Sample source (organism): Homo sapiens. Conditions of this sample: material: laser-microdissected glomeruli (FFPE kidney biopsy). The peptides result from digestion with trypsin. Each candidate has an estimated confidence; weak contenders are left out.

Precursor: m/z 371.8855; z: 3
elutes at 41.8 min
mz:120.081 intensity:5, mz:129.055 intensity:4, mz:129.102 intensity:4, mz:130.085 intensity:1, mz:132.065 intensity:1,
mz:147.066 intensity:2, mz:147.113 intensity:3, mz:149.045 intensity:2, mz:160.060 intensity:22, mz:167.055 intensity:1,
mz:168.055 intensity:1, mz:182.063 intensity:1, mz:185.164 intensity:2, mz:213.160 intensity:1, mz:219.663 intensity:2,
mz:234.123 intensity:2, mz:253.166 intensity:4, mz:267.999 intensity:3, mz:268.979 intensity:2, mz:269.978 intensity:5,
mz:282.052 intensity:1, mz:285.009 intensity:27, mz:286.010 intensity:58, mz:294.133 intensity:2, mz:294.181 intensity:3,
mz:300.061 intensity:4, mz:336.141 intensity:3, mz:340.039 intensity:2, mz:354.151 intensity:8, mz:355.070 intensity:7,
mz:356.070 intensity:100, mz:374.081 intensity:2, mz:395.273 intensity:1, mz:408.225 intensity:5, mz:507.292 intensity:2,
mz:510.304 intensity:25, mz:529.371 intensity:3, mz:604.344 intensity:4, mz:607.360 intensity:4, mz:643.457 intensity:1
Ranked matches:
1. (+26)-LRVDPVNFK (0.55)
2. something else (0.45)
Peaks accounted for:
mz:120.081 intensity:5 label:imm(F), mz:129.055 intensity:4 label:unassigned, mz:129.102 intensity:4 label:y1-H2O, mz:130.085 intensity:1 label:y1-NH3, mz:132.065 intensity:1 label:unassigned,
mz:147.066 intensity:2 label:unassigned, mz:147.113 intensity:3 label:y1, mz:149.045 intensity:2 label:unassigned, mz:160.060 intensity:22 label:unassigned, mz:167.055 intensity:1 label:unassigned,
mz:168.055 intensity:1 label:unassigned, mz:182.063 intensity:1 label:unassigned, mz:185.164 intensity:2 label:unassigned, mz:213.160 intensity:1 label:unassigned, mz:219.663 intensity:2 label:unassigned,
mz:234.123 intensity:2 label:unassigned, mz:253.166 intensity:4 label:unassigned, mz:267.999 intensity:3 label:unassigned, mz:268.979 intensity:2 label:unassigned, mz:269.978 intensity:5 label:unassigned,
mz:282.052 intensity:1 label:unassigned, mz:285.009 intensity:27 label:unassigned, mz:286.010 intensity:58 label:unassigned, mz:294.133 intensity:2 label:unassigned, mz:294.181 intensity:3 label:y2,
mz:300.061 intensity:4 label:unassigned, mz:336.141 intensity:3 label:unassigned, mz:340.039 intensity:2 label:unassigned, mz:354.151 intensity:8 label:unassigned, mz:355.070 intensity:7 label:unassigned,
mz:356.070 intensity:100 label:unassigned, mz:374.081 intensity:2 label:unassigned, mz:395.273 intensity:1 label:b3, mz:408.225 intensity:5 label:y3, mz:507.292 intensity:2 label:y4,
mz:510.304 intensity:25 label:b4, mz:529.371 intensity:3 label:unassigned, mz:604.344 intensity:4 label:y5, mz:607.360 intensity:4 label:b5, mz:643.457 intensity:1 label:unassigned